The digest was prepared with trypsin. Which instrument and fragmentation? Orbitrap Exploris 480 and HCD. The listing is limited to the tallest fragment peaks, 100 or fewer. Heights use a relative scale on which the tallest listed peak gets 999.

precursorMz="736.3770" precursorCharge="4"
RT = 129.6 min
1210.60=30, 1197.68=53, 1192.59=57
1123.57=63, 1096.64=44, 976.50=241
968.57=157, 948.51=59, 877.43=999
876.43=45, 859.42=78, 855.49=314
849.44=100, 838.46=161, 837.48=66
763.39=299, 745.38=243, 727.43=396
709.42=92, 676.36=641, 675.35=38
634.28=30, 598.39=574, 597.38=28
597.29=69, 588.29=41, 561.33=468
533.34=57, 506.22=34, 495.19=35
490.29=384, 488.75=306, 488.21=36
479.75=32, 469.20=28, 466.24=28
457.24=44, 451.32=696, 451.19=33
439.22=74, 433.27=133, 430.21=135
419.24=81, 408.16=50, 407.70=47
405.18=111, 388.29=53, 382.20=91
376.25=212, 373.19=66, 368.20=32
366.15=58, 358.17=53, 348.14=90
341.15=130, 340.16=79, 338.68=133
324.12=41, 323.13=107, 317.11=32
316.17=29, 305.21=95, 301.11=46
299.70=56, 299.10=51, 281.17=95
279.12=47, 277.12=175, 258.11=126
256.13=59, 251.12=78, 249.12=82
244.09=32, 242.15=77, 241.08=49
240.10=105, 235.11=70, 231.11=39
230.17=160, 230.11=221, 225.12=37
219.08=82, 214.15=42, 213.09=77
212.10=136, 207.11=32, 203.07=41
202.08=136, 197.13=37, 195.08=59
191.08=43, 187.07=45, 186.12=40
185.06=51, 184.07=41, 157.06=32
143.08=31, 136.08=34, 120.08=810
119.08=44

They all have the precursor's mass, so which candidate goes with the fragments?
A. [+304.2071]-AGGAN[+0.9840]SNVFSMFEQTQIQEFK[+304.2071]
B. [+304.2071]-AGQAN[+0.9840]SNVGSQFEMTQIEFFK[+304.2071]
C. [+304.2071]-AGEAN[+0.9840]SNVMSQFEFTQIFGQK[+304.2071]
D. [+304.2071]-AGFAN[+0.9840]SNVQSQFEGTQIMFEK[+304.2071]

Answer: A, [+304.2071]-AGGAN[+0.9840]SNVFSMFEQTQIQEFK[+304.2071]. b and y ion matches: 18 for A, 6 for B, 3 for C and 4 for D.

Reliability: confident
Matched peaks:
imm(F)	120.08
SN-18 internal	184.07
N[+0.9840]S-18 internal	185.06
AN[+0.9840] internal	187.07
SM-28 internal	191.08
SN internal	202.08
N[+0.9840]S internal	203.07
FS-28 internal	207.11
QT-18 internal	212.10
QI-28 internal	214.15
SM internal	219.08
QT internal	230.11
FS internal	235.11
EQ-18 internal	240.10
QI internal	242.15
GAN[+0.9840] internal	244.09
FE-28 internal	249.12
MF-28 internal	251.12
EQ internal	258.11
FE internal	277.12
MF internal	279.12
N[+0.9840]SN-18 internal	299.10
y2^2	299.70
GGAN[+0.9840] internal	301.11
tag ion	305.21
N[+0.9840]SN internal	317.11
QTQ-18 internal	340.16
FSM-18 internal	348.14
QTQ internal	358.17
FSM internal	366.15
b1	376.25
FEQ internal	405.18
MFE internal	408.16
y4-18^2	419.24
b2	433.27
y1	451.32
b3	490.29
SMFE internal	495.19
FEQT internal	506.22
a4	533.34
b4	561.33
y2	598.39
b5	676.36
y3-18	709.42
y3	727.43
b6-18	745.38
b6	763.39
y4-18	837.48
y4-17	838.46
a7	849.44
y4	855.49
b7-18	859.42
b7	877.43
a8	948.51
y5	968.57
b8	976.50
y6	1096.64
b9	1123.57
b10-18	1192.59
y7	1197.68
b10	1210.60